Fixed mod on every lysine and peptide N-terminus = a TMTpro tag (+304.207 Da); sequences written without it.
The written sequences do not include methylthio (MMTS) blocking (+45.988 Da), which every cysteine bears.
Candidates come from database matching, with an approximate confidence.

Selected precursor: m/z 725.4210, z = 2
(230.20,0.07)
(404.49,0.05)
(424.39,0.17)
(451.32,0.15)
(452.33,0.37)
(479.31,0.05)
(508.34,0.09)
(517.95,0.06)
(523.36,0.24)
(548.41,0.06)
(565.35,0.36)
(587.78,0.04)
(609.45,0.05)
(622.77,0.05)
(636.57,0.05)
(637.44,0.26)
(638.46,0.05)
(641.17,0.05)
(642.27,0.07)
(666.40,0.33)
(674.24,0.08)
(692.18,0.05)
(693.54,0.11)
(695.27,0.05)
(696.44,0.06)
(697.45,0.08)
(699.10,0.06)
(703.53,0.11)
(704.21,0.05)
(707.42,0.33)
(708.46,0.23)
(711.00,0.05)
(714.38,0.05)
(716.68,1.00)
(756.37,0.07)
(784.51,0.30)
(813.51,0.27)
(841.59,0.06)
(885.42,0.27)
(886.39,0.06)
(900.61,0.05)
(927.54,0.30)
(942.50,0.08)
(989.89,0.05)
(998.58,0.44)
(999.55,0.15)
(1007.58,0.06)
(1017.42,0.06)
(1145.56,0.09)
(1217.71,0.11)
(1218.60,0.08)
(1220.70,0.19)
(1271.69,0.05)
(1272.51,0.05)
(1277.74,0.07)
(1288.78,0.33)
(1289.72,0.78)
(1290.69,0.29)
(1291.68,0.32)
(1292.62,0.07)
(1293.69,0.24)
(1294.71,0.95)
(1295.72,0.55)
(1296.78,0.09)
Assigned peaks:
a1 424.39
y1 451.32
b1 452.33
y2 508.34
b2 523.36
y3-NH3 548.41
y3 565.35
a3 609.45
b3 637.44
b3 13C 638.46
y4 666.40
precursor-H2O 2+ 716.68
b4 784.51
y5 813.51
b5 885.42
b5 13C 886.39
y6 927.54
b6 942.50
y7 998.58
b7 999.55
Interpretation: FANFTGGK
Confidence: confident, 99%
Close rivals: none in contention
Calculated mass: 1448.8273 Da
Precursor error: +0.1 ppm
Matched intensity: 44%
Bonds covered: 7 of 7
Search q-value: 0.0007
Protein: Ubiquitin carboxyl-terminal hydrolase 42 (USP42, Q9H9J4)
Protein positions: 320-327
Taxon: Homo sapiens
Measured neutral mass: 1448.827 Da
Order not shown by the fragments: none

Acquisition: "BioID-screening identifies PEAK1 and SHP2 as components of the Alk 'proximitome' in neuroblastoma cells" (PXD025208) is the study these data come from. Organism: Homo sapiens. Experimental condition: strain: neuroblastoma cell line expressing inducible ALK-BirA*; material: cells; extract: streptavidin pull-down of biotinylated proteins. Digestion of the proteins employed trypsin. Instrument = Orbitrap Fusion Lumos; fragmentation = CID. Fragment tolerance: 0.5 m/z.